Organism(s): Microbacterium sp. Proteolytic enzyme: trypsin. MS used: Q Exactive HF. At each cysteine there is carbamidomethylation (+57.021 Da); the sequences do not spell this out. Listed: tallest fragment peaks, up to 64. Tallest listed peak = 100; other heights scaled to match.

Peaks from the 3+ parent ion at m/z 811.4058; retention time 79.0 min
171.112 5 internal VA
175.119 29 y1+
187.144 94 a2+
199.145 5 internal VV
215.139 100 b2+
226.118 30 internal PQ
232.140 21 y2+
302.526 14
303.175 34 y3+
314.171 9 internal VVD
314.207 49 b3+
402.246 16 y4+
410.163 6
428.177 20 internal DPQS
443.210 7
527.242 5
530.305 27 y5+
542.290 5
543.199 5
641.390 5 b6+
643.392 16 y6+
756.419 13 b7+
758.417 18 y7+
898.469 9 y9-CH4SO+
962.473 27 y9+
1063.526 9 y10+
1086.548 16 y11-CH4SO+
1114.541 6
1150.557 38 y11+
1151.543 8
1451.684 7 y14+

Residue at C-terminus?
R = arginine.

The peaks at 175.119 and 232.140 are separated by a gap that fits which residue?
A difference of 57.021 is observed; it matches glycine (G), residue mass 57.021.

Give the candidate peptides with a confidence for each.
- TLVVDLDPQSDVSTGM[Oxidation]DIQVAGR, probability 99%

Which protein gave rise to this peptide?
Chromosome partitioning protein ParA (DC432_02585, A0A2T7WYE6, Microbacterium testaceum), residues 33 to 55; number of other genes with the same peptide: 3.